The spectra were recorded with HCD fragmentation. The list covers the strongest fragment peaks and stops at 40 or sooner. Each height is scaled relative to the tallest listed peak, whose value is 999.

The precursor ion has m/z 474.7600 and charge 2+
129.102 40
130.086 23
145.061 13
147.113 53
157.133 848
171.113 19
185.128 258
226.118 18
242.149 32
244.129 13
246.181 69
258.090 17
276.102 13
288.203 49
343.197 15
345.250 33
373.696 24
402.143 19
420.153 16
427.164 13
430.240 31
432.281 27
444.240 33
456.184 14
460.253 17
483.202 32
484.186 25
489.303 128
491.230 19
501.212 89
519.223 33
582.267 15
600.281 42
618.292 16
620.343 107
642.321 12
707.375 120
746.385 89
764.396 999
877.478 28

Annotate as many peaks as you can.
- y1 +K, 147.113
- y2 +V, 246.181
- y3 +V, 345.250
- y4 +S, 432.281
- y5 +G, 489.303
- y6 +M, 620.343
- y7 +S, 707.375
- y8 +G, 764.396
- y9 +L, 877.478
- b2 +AL, 185.128
- b3 +G, 242.149
- y1-H2O, 129.102
- y1-NH3, 130.086
- y8-H2O, 746.385
- y8-H2O 2+, 373.696
- y9-H2O 2+, 430.240
- a2, 157.133
- int GS, 145.061
- int LG, 171.113
- int GSV-H2O, 226.118
- int GSV, 244.129
- int GSM-H2O, 258.090
- int GSM, 276.102
- int GSVV, 343.197

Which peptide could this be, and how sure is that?
1) ALGSMGSVVK	0.90

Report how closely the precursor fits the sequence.
The computed m/z is 474.7628; the error is therefore -5.9 ppm.